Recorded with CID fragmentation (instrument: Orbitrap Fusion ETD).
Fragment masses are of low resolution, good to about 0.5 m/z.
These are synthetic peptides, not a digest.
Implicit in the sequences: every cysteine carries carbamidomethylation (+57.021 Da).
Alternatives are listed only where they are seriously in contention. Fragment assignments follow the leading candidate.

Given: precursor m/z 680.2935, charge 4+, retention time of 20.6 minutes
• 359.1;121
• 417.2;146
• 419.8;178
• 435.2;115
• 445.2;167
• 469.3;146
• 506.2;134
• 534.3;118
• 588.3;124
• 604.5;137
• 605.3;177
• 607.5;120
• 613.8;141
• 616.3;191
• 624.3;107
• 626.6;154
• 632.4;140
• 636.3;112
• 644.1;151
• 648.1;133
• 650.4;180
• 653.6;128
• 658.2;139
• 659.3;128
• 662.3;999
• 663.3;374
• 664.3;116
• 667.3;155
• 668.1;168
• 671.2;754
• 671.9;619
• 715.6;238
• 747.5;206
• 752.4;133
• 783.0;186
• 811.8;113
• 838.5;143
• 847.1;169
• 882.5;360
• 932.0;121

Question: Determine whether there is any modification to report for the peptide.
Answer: No modification to report.

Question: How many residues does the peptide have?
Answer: 25 amino acid residues.

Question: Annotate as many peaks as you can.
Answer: 359.1 is y3, 506.2 is y4, 747.5 is y13^2, 783.0 is y14^2, 847.1 is y15^2, 882.5 is y16^2, 932.0 is y17^2, 715.6 is y20^3, 632.4 is b6

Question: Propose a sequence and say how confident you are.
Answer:
- QGTCQGSHVAQACVGHCESSAFPSR - very high

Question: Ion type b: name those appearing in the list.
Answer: b6.